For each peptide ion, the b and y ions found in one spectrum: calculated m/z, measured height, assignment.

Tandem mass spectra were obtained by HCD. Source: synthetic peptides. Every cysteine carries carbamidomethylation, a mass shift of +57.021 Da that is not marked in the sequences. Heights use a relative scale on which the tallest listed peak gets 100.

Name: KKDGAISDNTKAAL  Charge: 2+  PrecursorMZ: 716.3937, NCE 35
- 132.102 9 (y1+)
- 203.139 10 (y2+)
- 257.197 34 (b2+)
- 274.176 3 (y3+)
- 372.224 27 (b3+)
- 402.271 27 (y4+)
- 429.246 5 (b4+)
- 465.238 5 (b9++)
- 500.283 24 (b5+)
- 502.275 2 (y10++)
- 503.319 8 (y5+)
- 515.762 8 (b10++)
- 579.809 61 (b11++)
- 613.367 46 (b6+)
- 615.328 100 (b12++)
- 617.362 5 (y6+)
- 650.846 79 (b13++)
- 652.346 13 (y13++)
- 700.399 10 (b7+)
- 732.389 4 (y7+)
- 815.426 21 (b8+)
- 819.421 17 (y8+)
- 929.469 27 (b9+)
- 932.505 7 (y9+)
- 1003.542 5 (y10+)
- 1030.516 41 (b10+)
- 1060.563 10 (y11+)
- 1158.611 10 (b11+)
- 1175.590 15 (y12+)
- 1229.648 2 (b12+)
- 1303.685 4 (y13+)

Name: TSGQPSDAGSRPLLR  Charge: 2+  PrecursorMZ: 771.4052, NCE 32
- 175.119 42 (y1+)
- 189.087 19 (b2+)
- 246.108 4 (b3+)
- 374.167 22 (b4+)
- 435.269 100 (y8++)
- 492.783 4 (y9++)
- 498.340 25 (y4+)
- 584.825 24 (y11++)
- 673.279 9 (b7+)
- 677.365 12 (y13++)
- 720.881 6 (y14++)
- 869.532 23 (y8+)
- 1044.470 13 (b11+)
- 1168.643 9 (y11+)
- 1367.691 13 (b14+)

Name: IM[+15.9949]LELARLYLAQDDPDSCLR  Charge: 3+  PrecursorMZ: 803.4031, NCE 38
- 175.119 30 (y1+)
- 261.127 28 (b2+)
- 288.203 5 (y2+)
- 374.176 7 (y6++)
- 422.241 10 (b7++)
- 448.234 5 (y3+)
- 535.266 47 (y4+)
- 650.293 9 (y5+)
- 747.345 100 (y6+)
- 843.476 6 (b7+)
- 862.372 14 (y7+)
- 896.936 2 (y15++)
- 953.478 5 (y16++)
- 977.399 13 (y8+)
- 1017.999 3 (y17++)
- 1074.541 18 (y18++)
- 1105.458 3 (y9+)
- 1119.623 6 (b9+)
- 1176.495 6 (y10+)

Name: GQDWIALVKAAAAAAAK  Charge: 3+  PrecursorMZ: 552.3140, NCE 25
- 147.113 1 (y1+)
- 186.087 28 (b2+)
- 218.150 1 (y2+)
- 251.653 1 (y6++)
- 287.171 1 (y7++)
- 289.187 1 (y3+)
- 301.114 7 (b3+)
- 322.690 1 (y8++)
- 360.224 1 (y4+)
- 386.737 4 (y9++)
- 431.261 1 (y5+)
- 436.272 3 (y10++)
- 487.194 2 (b4+)
- 492.814 5 (y11++)
- 502.298 3 (y6+)
- 528.332 21 (y12++)
- 541.803 1 (b10++)
- 573.336 3 (y7+)
- 577.322 1 (b11++)
- 584.874 23 (y13++)
- 600.278 1 (b5+)
- 644.373 6 (y8+)
- 648.359 1 (b13++)
- 671.315 1 (b6+)
- 677.914 25 (y14++)
- 735.427 100 (y15++)
- 772.468 3 (y9+)
- 784.399 1 (b7+)
- 871.536 2 (y10+)
- 883.467 1 (b8+)
- 984.620 1 (y11+)
- 1055.657 1 (y12+)
- 1168.741 1 (y13+)

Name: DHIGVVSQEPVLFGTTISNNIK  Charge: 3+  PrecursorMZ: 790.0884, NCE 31
- 147.113 11 (y1+)
- 253.093 22 (b2+)
- 260.197 3 (y2+)
- 366.177 13 (b3+)
- 374.240 4 (y3+)
- 423.199 12 (b4+)
- 483.238 14 (b9++)
- 488.283 17 (y4+)
- 522.267 42 (b5+)
- 531.764 19 (b10++)
- 575.315 52 (y5+)
- 581.299 9 (b11++)
- 621.336 48 (b6+)
- 637.841 10 (b12++)
- 688.399 39 (y6+)
- 702.398 4 (y13++)
- 708.367 14 (b7+)
- 711.375 3 (b13++)
- 789.446 47 (y7+)
- 836.426 22 (b8+)
- 890.494 25 (y8+)
- 947.516 93 (y9+)
- 965.469 100 (b9+)
- 1062.521 7 (b10+)
- 1094.584 67 (y10+)
- 1161.590 51 (b11+)
- 1207.668 29 (y11+)
- 1274.674 27 (b12+)
- 1306.737 3 (y12+)
- 1403.789 13 (y13+)
- 1421.742 3 (b13+)

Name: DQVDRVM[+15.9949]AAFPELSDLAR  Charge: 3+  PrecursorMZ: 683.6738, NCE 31
- 175.119 5 (y1+)
- 244.093 17 (b2+)
- 246.156 1 (y2+)
- 343.161 1 (b3+)
- 359.240 12 (y3+)
- 430.700 9 (b7++)
- 450.743 49 (y8++)
- 466.219 19 (b8++)
- 474.267 5 (y4+)
- 501.737 10 (b9++)
- 524.277 7 (y9++)
- 561.299 19 (y5+)
- 575.271 1 (b10++)
- 614.289 2 (b5+)
- 674.383 28 (y6+)
- 713.358 4 (b6+)
- 796.417 1 (y14++)
- 803.426 19 (y7+)
- 853.930 6 (y15++)
- 860.393 3 (b7+)
- 900.479 100 (y8+)
- 903.464 16 (y16++)
- 931.430 6 (b8+)
- 1002.467 28 (b9+)
- 1047.547 12 (y9+)
- 1149.536 20 (b10+)
- 1189.621 1 (y11+)

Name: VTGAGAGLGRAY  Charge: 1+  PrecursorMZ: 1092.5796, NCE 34
- 182.081 4 (y1+)
- 201.123 10 (b2+)
- 253.118 18 (y2+)
- 258.145 16 (b3+)
- 329.182 13 (b4+)
- 386.203 18 (b5+)
- 409.219 38 (y3+)
- 457.241 24 (b6+)
- 466.241 40 (y4+)
- 514.262 40 (b7+)
- 579.325 12 (y5+)
- 627.346 29 (b8+)
- 636.346 27 (y6+)
- 684.367 8 (b9+)
- 707.383 14 (y7+)
- 764.405 17 (y8+)
- 835.442 12 (y9+)
- 840.469 100 (b10+)
- 892.464 23 (y10+)
- 911.506 30 (b11+)
- 993.511 8 (y11+)

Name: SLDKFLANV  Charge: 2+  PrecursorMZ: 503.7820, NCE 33
- 118.086 74 (y1+)
- 201.123 99 (b2+)
- 232.129 91 (y2+)
- 303.166 15 (y3+)
- 316.150 20 (b3+)
- 388.221 3 (b7++)
- 416.250 6 (y4+)
- 444.245 33 (b4+)
- 445.243 8 (b8++)
- 563.319 20 (y5+)
- 591.314 80 (b5+)
- 691.414 10 (y6+)
- 704.398 84 (b6+)
- 775.435 100 (b7+)
- 806.441 92 (y7+)
- 889.478 24 (b8+)

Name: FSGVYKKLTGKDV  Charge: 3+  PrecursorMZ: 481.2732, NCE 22
- 118.086 2 (y1+)
- 233.113 3 (y2+)
- 235.108 28 (b2+)
- 260.142 1 (y5++)
- 292.129 2 (b3+)
- 316.684 5 (y6++)
- 341.682 1 (b6++)
- 361.208 1 (y3+)
- 380.732 4 (y7++)
- 391.198 3 (b4+)
- 405.729 4 (b7++)
- 418.230 4 (y4+)
- 444.779 2 (y8++)
- 462.271 10 (b8++)
- 512.795 2 (b9++)
- 519.277 10 (y5+)
- 526.311 18 (y9++)
- 554.261 1 (b5+)
- 575.845 5 (y10++)
- 604.356 100 (y11++)
- 605.353 16 (b11++)
- 632.361 5 (y6+)
- 647.872 76 (y12++)
- 662.867 6 (b12++)
- 760.456 2 (y7+)
- 810.451 2 (b7+)
- 888.551 1 (y8+)
- 1051.615 1 (y9+)

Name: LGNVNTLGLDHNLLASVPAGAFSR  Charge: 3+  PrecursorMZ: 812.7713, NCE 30
- 171.113 4 (b2+)
- 175.119 2 (y1+)
- 262.151 1 (y2+)
- 285.156 22 (b3+)
- 353.188 22 (y7++)
- 384.224 6 (b4+)
- 402.722 1 (y8++)
- 409.219 1 (y3+)
- 498.267 2 (b5+)
- 537.278 7 (y5+)
- 567.799 1 (b11++)
- 599.315 2 (b6+)
- 608.315 7 (y6+)
- 624.820 6 (b12++)
- 681.362 9 (b13++)
- 705.368 100 (y7+)
- 712.399 2 (b7+)
- 720.391 3 (y14++)
- 737.904 3 (b14++)
- 769.420 1 (b8+)
- 773.423 2 (b15++)
- 777.905 1 (y15++)
- 804.436 6 (y8+)
- 816.939 1 (b16++)
- 834.447 2 (y16++)
- 862.958 4 (y17++)
- 891.468 13 (y9+)
- 919.500 3 (y18++)
- 950.518 1 (b19++)
- 962.505 17 (y10+)
- 970.023 3 (y19++)
- 997.531 1 (b10+)
- 1027.045 9 (y20++)
- 1075.589 7 (y11+)
- 1076.579 5 (y21++)
- 1133.601 1 (y22++)
- 1134.590 1 (b11+)
- 1162.111 1 (y23++)
- 1188.674 2 (y12+)
- 1248.633 1 (b12+)
- 1302.716 2 (y13+)
- 1361.717 1 (b13+)
- 1439.775 1 (y14+)
- 1474.801 1 (b14+)
- 1545.838 1 (b15+)
- 1554.802 1 (y15+)
- 1632.870 1 (b16+)
- 1731.939 1 (b17+)

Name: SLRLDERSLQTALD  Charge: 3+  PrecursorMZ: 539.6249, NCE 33
- 134.045 19 (y1+)
- 201.123 82 (b2+)
- 247.129 17 (y2+)
- 357.224 1 (b3+)
- 435.743 1 (b7++)
- 479.259 2 (b8++)
- 535.801 9 (b9++)
- 585.336 9 (b5+)
- 599.831 16 (b10++)
- 650.354 40 (b11++)
- 685.873 100 (b12++)
- 742.415 23 (b13++)

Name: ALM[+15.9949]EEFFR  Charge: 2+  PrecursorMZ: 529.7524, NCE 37
- 175.119 45 (y1+)
- 185.128 45 (b2+)
- 322.187 24 (y2+)
- 332.164 9 (b3+)
- 437.692 3 (y6++)
- 461.206 3 (b4+)
- 469.256 57 (y3+)
- 494.234 1 (y7++)
- 590.249 1 (b5+)
- 598.298 60 (y4+)
- 727.341 100 (y5+)
- 737.317 21 (b6+)
- 874.376 29 (y6+)
- 987.460 1 (y7+)

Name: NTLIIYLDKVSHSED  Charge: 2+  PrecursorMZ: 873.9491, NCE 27
- 216.098 52 (b2+)
- 329.182 100 (b3+)
- 350.119 6 (y3+)
- 442.266 96 (b4+)
- 487.178 17 (y4+)
- 555.350 28 (b5+)
- 574.210 29 (y5+)
- 596.778 4 (y10++)
- 653.320 10 (y11++)
- 673.279 11 (y6+)
- 699.393 17 (b12++)
- 709.862 20 (y12++)
- 718.413 9 (b6+)
- 742.909 14 (b13++)
- 766.404 26 (y13++)
- 801.374 23 (y7+)
- 807.430 21 (b14++)
- 816.928 8 (y14++)
- 831.497 7 (b7+)
- 916.401 42 (y8+)
- 1029.485 33 (y9+)
- 1173.688 13 (b10+)
- 1192.548 88 (y10+)
- 1260.720 8 (b11+)
- 1305.632 94 (y11+)
- 1418.716 36 (y12+)
- 1531.800 7 (y13+)